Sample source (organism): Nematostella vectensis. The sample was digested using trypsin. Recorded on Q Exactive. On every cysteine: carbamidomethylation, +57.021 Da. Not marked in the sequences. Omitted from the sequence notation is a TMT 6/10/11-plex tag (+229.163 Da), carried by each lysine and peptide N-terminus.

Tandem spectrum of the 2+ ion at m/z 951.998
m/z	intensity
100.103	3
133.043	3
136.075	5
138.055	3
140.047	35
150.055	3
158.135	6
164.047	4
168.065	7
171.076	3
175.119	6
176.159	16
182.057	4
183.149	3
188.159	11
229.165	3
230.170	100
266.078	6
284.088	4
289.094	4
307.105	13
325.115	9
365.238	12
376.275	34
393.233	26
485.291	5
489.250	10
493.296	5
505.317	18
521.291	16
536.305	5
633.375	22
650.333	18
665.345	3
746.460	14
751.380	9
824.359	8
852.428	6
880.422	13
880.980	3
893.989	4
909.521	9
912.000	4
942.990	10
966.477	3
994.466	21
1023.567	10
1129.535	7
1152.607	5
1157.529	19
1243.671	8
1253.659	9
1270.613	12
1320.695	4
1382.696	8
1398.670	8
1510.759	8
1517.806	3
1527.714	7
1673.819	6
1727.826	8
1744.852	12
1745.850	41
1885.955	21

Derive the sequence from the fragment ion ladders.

Precursor neutral mass is 1901.981 Da (m/z 951.998, charge state 2+).

y ladder, read from the C-terminal end, beginning with water plus a proton (19.018):
y1 376.275: +357.257 = K(+229.16)
y2 505.317: +129.042 = E
y3 633.375: +128.058 = Q
y4 746.460: +113.085 = L/I
y5 909.521: +163.061 = Y
y6 1023.567: +114.046 = N
y7 1152.607: +129.040 = E
y8 1253.659: +101.052 = T
y9 1382.696: +129.037 = E
y10 1510.759: +128.063 = Q
Final y -> MH+: 392.23 = Y with the terminal +229.16

b series, reading in from the N-terminus, initial value a proton (1.007):
b1 393.233: +392.226 = Y with the terminal +229.16
b2 521.291: +128.058 = Q
b3 650.333: +129.042 = E
b4 751.380: +101.047 = T
b5 880.422: +129.042 = E
b6 994.466: +114.044 = N
b7 1157.529: +163.063 = Y
b8 1270.613: +113.084 = L/I
b9 1398.670: +128.057 = Q
b10 1527.714: +129.044 = E
Beyond the last b ion, up to the whole peptide (MH+, less water): 357.26 = K(+229.16)

The spectrum is assigned to YQETENYLQEK, calculated mass 1901.978 Da. Note that the steps do not separate L from I.

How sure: high
Fragment annotation: 136.075: immonium Y, 230.170: tag ion, 365.238: a1, 376.275: y1, 393.233: b1, 493.296: a2, 505.317: y2, 521.291: b2, 633.375: y3, 650.333: b3, 746.460: y4, 751.380: b4, 852.428: a5, 880.422: b5, 909.521: y5, 942.990: precursor-H2O 2+, 966.477: a6, 994.466: b6, 1023.567: y6, 1129.535: a7, 1152.607: y7, 1157.529: b7, 1253.659: y8, 1270.613: b8, 1382.696: y9, 1398.670: b9, 1510.759: y10, 1527.714: b10